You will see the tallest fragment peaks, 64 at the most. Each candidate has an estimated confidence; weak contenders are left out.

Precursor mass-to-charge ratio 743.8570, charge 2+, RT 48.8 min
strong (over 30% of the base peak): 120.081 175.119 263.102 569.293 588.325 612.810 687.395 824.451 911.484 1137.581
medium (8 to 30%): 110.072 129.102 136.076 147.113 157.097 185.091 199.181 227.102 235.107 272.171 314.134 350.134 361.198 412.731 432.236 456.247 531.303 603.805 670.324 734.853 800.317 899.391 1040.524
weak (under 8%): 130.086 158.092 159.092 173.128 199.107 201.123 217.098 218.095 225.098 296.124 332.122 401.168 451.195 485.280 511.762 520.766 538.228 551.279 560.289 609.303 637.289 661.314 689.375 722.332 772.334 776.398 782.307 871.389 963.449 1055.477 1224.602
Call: FDSPESHVGVAWR
Match probability: 99%
Mass error: -0.4 ppm
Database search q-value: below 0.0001
Taxon: Homo sapiens
Neutral mass: 1485.699 Da
Fragment matches: 110.072 immonium H, 120.081 immonium F, 129.102 VG-CO internal, 157.097 VG internal, 158.092 y1-NH3, 159.092 immonium W, 175.119 y1, 185.091 SP internal, 199.107 PE-CO internal, 225.098 SH internal, 227.102 PE internal, 235.107 a2, 263.102 b2, 296.124 SPE-H2O internal, 314.134 SPE internal, 332.122 b3-H2O, 350.134 b3, 361.198 y2, 401.168 SPES internal, 412.731 y7++, 432.236 y3, 451.195 PESH internal, 456.247 y8++, 511.762 y9-H2O++, 520.766 y9++, 531.303 y4, 560.289 y10-H2O++, 569.293 y10++, 588.325 y5, 603.805 y11-H2O++, 612.810 y11++, 661.314 y12-H2O++, 670.324 y12++, 687.395 y6, 734.853 parent-H2O++, 782.307 b7-H2O, 800.317 b7, 824.451 y7, 871.389 a8, 899.391 b8, 911.484 y8, 1040.524 y9, 1055.477 b10, 1137.581 y10, 1224.602 y11

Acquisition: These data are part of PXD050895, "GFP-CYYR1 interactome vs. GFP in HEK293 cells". The sample was taken from Homo sapiens. GFP-Trap pull-down from transfected HEK293 lysates, on-bead trypsin/LysC digestion, C18 StageTip desalting; nanoLC (50 cm C18, 91 min gradient) on Q Exactive HF-X, data-dependent top-20 HCD, label-free quantification. Experimental condition: strain: HEK293; material: cell lysate; extract: GFP-Trap affinity pull-down. Digested with trypsin. For these measurements the instrument was Q Exactive HF-X and fragmentation was done by HCD.